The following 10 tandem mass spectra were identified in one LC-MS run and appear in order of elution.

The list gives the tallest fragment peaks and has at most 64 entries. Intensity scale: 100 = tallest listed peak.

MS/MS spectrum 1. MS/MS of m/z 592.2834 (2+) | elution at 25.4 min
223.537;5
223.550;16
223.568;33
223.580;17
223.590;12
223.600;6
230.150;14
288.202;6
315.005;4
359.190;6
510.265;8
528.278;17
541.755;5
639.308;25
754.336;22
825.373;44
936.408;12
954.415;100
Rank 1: TKEADEFTSR, almost certain
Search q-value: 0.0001
Protein match: Glutathione synthetase (KK1_010506, A0A151TW22)
Neutral mass: 1182.552 Da
Order not fixed by the main ion series: F7-R10
What each peak is: 230.150 b2, 359.190 b3, 510.265 y4, 541.755 y9 2+, 639.308 y5, 754.336 y6, 825.373 y7, 936.408 y8-H2O, 954.415 y8

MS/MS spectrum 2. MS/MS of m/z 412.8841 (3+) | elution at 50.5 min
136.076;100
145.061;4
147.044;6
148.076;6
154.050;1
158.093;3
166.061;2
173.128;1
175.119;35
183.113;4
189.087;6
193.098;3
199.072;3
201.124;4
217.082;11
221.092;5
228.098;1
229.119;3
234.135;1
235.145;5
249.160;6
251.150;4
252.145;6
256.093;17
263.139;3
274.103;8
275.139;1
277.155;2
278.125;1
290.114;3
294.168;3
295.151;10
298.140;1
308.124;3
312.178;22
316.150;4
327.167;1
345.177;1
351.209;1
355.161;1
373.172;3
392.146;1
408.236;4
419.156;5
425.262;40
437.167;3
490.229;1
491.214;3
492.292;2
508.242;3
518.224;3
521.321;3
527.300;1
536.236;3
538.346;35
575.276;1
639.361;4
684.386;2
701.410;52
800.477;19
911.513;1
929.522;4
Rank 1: YGSEVYIIHR, almost certain
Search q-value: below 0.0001
Protein match: Thioredoxin reductase (KK1_001499, A0A151SKE3)
Neutral mass: 1235.630 Da
Order not fixed by the main ion series: Y1-G2
What each peak is: 136.076 immonium Y, 145.061 int. GS, 158.093 y1-NH3, 175.119 y1, 189.087 int. SE-CO, 193.098 a2, 199.072 int. SE-H2O, 201.124 int. EV-CO, 217.082 int. SE, 221.092 b2, 229.119 int. EV, 235.145 int. VY-CO, 249.160 int. YI-CO, 251.150 int. IH, 256.093 int. GSE-H2O, 263.139 int. VY, 274.103 int. GSE, 277.155 int. YI, 290.114 b3-H2O, 294.168 y2-H2O, 295.151 y2-NH3, 298.140 int. SEV-H2O, 308.124 b3, 312.178 y2, 316.150 int. SEV, 351.209 y5 2+, 373.172 int. GSEV, 408.236 y3-NH3, 419.156 b4-H2O, 425.262 y3, 437.167 b4, 508.242 a5, 518.224 b5-H2O, 521.321 y4-NH3, 527.300 int. YIIH, 536.236 b5, 538.346 y4, 684.386 y5-NH3, 701.410 y5, 800.477 y6, 911.513 y7-H2O, 929.522 y7

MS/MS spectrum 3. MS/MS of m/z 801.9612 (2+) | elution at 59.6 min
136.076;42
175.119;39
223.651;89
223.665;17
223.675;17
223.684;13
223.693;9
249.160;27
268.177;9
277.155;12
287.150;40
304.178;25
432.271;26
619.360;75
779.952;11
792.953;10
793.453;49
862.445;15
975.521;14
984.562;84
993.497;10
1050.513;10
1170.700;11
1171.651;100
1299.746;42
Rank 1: FRKPVIAGDTLVMR, highly likely
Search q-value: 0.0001
Neutral mass: 1601.908 Da
Order not fixed by the main ion series: F1-R2, P4-V5, A7-D9, T10-M13
What each peak is: 175.119 y1, 287.150 b2-NH3, 304.178 b2, 432.271 b3, 619.360 y5, 792.953 precursor-H2O 2+, 793.453 precursor-NH3 2+, 862.445 y8, 975.521 y9, 984.562 b9, 1171.651 y11, 1299.746 y12

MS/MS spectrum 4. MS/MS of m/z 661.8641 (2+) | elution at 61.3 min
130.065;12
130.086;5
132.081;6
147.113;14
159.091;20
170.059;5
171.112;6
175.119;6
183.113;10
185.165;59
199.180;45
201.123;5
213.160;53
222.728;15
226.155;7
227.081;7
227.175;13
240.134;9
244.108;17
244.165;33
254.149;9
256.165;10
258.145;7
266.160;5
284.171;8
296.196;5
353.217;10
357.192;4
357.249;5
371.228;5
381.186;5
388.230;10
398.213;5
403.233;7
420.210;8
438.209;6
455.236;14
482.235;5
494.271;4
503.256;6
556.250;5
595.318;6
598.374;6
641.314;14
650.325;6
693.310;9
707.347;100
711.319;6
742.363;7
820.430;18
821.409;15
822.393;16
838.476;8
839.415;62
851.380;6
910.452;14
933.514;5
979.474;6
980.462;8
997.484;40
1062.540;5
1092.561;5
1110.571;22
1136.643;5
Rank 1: VLISAPTWGNHK, almost certain
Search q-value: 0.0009
Protein match: Aspartate aminotransferase (KK1_031599, A0A151RW30)
Neutral mass: 1321.714 Da
Order not fixed by the main ion series: V1-L2
What each peak is: 130.086 y1-NH3, 147.113 y1, 159.091 immonium W, 183.113 int. IS-H2O, 185.165 a2, 199.180 int. LI-CO, 201.123 int. IS, 213.160 b2, 227.175 int. LI, 244.108 int. WG, 266.160 y2-H2O, 284.171 y2, 381.186 y3-NH3, 398.213 y3, 420.210 y7 2+, 438.209 y4-NH3, 455.236 y4, 556.250 int. PTWGN, 641.314 y5, 693.310 int. PTWGNH, 742.363 y6, 821.409 y7-H2O, 822.393 y7-NH3, 839.415 y7, 910.452 y8, 979.474 y9-H2O, 980.462 y9-NH3, 997.484 y9, 1092.561 y10-H2O, 1110.571 y10

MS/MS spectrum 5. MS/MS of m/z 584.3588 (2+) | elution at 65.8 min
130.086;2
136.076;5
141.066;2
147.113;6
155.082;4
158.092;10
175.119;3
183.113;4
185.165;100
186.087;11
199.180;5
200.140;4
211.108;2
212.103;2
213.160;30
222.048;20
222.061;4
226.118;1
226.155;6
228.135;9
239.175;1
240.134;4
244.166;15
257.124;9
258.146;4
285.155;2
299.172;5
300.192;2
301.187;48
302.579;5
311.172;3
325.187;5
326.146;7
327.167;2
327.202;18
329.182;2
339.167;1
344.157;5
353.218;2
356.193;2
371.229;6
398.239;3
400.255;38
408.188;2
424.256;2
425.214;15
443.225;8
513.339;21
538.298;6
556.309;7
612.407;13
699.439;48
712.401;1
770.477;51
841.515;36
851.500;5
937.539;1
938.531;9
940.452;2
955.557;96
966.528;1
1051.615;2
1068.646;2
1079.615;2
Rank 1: VINAASVIVGPK, almost certain
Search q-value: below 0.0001
Protein match: NAD(P)-binding domain-containing protein (KK1_042549, A0A151R149)
Neutral mass: 1166.703 Da
Order not fixed by the main ion series: none
What each peak is: 130.086 y1-NH3, 147.113 y1, 155.082 int. GP, 158.092 int. NA-CO, 185.165 a2, 186.087 int. NA, 200.140 int. IN-CO, 213.160 b2, 226.155 y2-H2O, 228.135 int. IN, 240.134 int. ASV-H2O, 244.166 y2, 257.124 int. NAA, 258.146 int. ASV, 299.172 int. INA, 300.192 int. SVI, 301.187 y3, 327.202 b3, 329.182 int. AASV, 344.157 int. NAAS, 371.229 int. ASVI, 398.239 b4, 400.255 y4, 513.339 y5, 538.298 b6-H2O, 556.309 b6, 612.407 y6, 699.439 y7, 770.477 y8, 841.515 y9, 937.539 y10-H2O, 938.531 y10-NH3, 955.557 y10, 1051.615 y11-NH3, 1068.646 y11

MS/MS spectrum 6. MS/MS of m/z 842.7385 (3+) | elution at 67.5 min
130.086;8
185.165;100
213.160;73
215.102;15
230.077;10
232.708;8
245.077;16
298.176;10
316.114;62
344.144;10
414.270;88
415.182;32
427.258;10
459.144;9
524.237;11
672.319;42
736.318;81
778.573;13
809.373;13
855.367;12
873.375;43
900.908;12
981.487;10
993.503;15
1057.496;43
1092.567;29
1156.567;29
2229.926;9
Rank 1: LVVDEAVNDDNSVVALHPDTM(ox)EK, highly likely
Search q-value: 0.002
Neutral mass: 2525.194 Da
Order not fixed by the main ion series: L1-V2, V3-D4, E5-V7, N8-V13, A15-L16, P18-D19, T20-K23
What each peak is: 130.086 y1-NH3, 185.165 a2, 213.160 b2, 215.102 int. VD, 230.077 int. ND, 245.077 int. DE, 316.114 int. DEA, 344.144 int. VDE, 415.182 int. VDEA, 427.258 b4, 459.144 int. NDDN, 524.237 y4, 672.319 y6-CH4SO, 736.318 y6, 809.373 y7-CH4SO, 855.367 y7-H2O, 873.375 y7, 900.908 y16 2+, 993.503 y9-CH4SO, 1057.496 y9, 1092.567 y10-CH4SO, 1156.567 y10

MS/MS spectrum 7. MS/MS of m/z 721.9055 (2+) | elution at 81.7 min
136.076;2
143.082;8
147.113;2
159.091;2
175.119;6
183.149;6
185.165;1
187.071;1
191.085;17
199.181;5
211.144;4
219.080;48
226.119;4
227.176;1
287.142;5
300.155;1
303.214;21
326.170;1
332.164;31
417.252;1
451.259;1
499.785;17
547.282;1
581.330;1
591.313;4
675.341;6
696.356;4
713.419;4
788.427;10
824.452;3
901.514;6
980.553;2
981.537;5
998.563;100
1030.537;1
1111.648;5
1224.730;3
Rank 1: SMLIPLLQEDKR, almost certain
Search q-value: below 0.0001
Neutral mass: 1441.796 Da
Order not fixed by the main ion series: S1-M2, E9-D10
What each peak is: 175.119 y1, 183.149 int. IP-CO, 191.085 a2, 199.181 int. LI-CO, 211.144 int. IP, 219.080 b2, 227.176 int. LI, 303.214 y2, 332.164 b3, 451.259 y7 2+, 499.785 y8 2+, 547.282 y4, 581.330 int. PLLQE, 675.341 y5, 696.356 int. PLLQED, 788.427 y6, 901.514 y7, 980.553 y8-H2O, 981.537 y8-NH3, 998.563 y8, 1111.648 y9, 1224.730 y10

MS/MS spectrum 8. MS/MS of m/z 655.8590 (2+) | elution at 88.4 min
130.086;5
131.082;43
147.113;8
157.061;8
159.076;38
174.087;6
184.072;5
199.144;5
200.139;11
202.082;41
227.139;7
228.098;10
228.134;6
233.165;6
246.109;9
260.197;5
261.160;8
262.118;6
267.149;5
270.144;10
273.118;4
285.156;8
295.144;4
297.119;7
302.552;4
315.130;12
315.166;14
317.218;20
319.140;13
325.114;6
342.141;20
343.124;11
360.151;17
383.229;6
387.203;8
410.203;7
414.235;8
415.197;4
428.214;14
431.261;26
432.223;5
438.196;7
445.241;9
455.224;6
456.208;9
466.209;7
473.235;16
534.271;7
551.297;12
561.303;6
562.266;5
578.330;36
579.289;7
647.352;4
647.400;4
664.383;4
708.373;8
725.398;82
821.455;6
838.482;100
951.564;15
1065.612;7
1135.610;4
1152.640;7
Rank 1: SASNIIFFNGLK, almost certain
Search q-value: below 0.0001
Protein match: Lysosomal Pro-X carboxypeptidase (KK1_029743, A0A151S1A0)
Neutral mass: 1309.703 Da
Order not fixed by the main ion series: S1-A2
What each peak is: 130.086 y1-NH3, 131.082 a2, 147.113 y1, 159.076 b2, 174.087 int. SN-CO, 184.072 int. SN-H2O, 200.139 int. NI-CO, 202.082 int. SN, 228.098 b3-H2O, 228.134 int. NI, 233.165 int. IF-CO, 246.109 b3, 260.197 y2, 261.160 int. IF, 262.118 int. FN, 267.149 int. FF-CO, 273.118 int. ASN, 285.156 int. NGL, 295.144 int. FF, 315.166 int. SNI, 317.218 y3, 319.140 int. FNG, 342.141 b4-H2O, 343.124 b4-NH3, 360.151 b4, 414.235 y4-NH3, 431.261 y4, 432.223 int. FNGL, 445.241 a5, 455.224 b5-H2O, 456.208 b5-NH3, 466.209 int. FFNG, 473.235 b5, 561.303 y5-NH3, 578.330 y5, 647.352 precursor-NH3 2+, 708.373 y6-NH3, 725.398 y6, 821.455 y7-NH3, 838.482 y7, 951.564 y8, 1065.612 y9, 1135.610 y10-NH3, 1152.640 y10

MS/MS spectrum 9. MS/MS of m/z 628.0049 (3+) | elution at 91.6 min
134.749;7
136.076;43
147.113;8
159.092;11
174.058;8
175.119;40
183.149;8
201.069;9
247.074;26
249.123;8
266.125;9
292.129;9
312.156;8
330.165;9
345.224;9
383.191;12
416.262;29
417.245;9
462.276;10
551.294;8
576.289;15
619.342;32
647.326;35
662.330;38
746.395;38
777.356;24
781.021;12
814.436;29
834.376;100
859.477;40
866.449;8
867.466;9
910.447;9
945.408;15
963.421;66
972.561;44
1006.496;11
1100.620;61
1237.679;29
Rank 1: MDLTAIHQILVATHYR, almost certain
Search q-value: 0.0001
Protein match: non-specific serine/threonine protein kinase (KK1_030183, A0A151RZY1)
Neutral mass: 1880.993 Da
Order not fixed by the main ion series: M1-D2, L3-I6, T13-Y15
What each peak is: 136.076 immonium Y, 175.119 y1, 247.074 b2, 266.125 int. HQ, 312.156 int. DLT-H2O, 330.165 int. DLT, 576.289 y4, 619.342 y10 2+, 647.326 y5, 746.395 y6, 859.477 y7, 867.466 y15-NH3 2+, 910.447 b8, 972.561 y8, 1006.496 b9-NH3, 1100.620 y9, 1237.679 y10

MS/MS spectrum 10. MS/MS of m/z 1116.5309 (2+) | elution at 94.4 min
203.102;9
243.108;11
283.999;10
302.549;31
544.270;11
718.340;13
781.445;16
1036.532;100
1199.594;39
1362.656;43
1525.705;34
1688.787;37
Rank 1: TTGGQVYYYYPFSALSDTAK, highly likely
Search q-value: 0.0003
Protein match: Protein transport protein Sec24-like At4g32640 family (KK1_008356, A0A151TQ51)
Neutral mass: 2231.047 Da
Order not fixed by the main ion series: G3-V6, P11-K20
What each peak is: 203.102 b2, 243.108 int. GGQ, 544.270 b6, 1036.532 y10, 1199.594 y11, 1362.656 y12, 1525.705 y13, 1688.787 y14

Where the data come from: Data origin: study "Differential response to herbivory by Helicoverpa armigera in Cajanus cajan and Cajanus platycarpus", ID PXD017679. Sample source (organism): Cajanus cajan. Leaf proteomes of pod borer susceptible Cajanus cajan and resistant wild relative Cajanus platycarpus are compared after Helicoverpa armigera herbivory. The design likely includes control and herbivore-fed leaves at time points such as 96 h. Conditions of this sample: material: leaf. Digestion protease: trypsin. MS/MS acquired on Q Exactive HF.